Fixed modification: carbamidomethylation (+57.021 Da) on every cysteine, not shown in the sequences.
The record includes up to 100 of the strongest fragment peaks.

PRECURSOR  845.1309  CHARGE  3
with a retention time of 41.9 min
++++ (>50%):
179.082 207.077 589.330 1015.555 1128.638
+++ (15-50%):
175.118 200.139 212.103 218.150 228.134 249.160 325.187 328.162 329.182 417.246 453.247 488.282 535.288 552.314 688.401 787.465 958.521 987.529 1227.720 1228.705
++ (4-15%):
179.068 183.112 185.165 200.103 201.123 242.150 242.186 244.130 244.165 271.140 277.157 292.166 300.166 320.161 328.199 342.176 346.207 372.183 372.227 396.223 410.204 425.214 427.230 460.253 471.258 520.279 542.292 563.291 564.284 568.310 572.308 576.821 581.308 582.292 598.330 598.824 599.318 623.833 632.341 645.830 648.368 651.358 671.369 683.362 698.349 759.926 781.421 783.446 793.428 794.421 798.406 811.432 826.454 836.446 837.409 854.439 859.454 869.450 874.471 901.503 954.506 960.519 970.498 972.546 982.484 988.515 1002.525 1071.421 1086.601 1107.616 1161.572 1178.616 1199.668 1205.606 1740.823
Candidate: (+43.01)-YIKDKYPNLQVIGGNVVTAAQAK
Conf.: 99%
Mass error: +0.3 ppm; Bonds covered: 17 of 22; Protein match: Inosine-5'-monophosphate dehydrogenase 2 (IMPDH2, P12268); Protein positions: 289-311
What each peak is: 179.082 is a1 | 200.103 is AQ internal | 200.139 is y2-H2O | 201.123 is y2-NH3 | 207.077 is b1 | 212.103 is PN internal | 218.150 is y2 | 228.134 is NL internal | 242.150 is LQ internal | 242.186 is IK internal | 244.130 is KD internal | 271.140 is GNV internal | 292.166 is a2 | 320.161 is b2 | 325.187 is PNL internal | 328.162 is GGNV internal | 328.199 is y3-H2O | 329.182 is y3-NH3 | 342.176 is IGGN internal | 346.207 is y3 | 372.227 is KDK internal | 417.246 is y4 | 453.247 is PNLQ internal | 471.258 is y5-NH3 | 488.282 is y5 | 535.288 is a4 | 552.314 is PNLQV internal | 563.291 is b4 | 572.308 is y6-NH3 | 581.308 is b9-NH3(2+) | 589.330 is y6 | 671.369 is y7-NH3 | 688.401 is y7 | 759.926 is b12(2+) | 783.446 is y16-NH3(2+) | 787.465 is y8 | 837.409 is b6-NH3 | 854.439 is b6 | 901.503 is y9 | 958.521 is y10 | 1015.555 is y11 | 1107.616 is y21(2+) | 1128.638 is y12 | 1178.616 is b9 | 1227.720 is y13

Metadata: Origin (species): Homo sapiens. Recorded for this sample: material: lung tissue; clinical group: lung squamous cell carcinoma tumor; method: label-free LC-MS/MS, Q Exactive, basic reversed-phase fractionation; fraction: bRPLC fraction 02. Peptides were generated by digestion with trypsin. Fragmentation was carried out by HCD.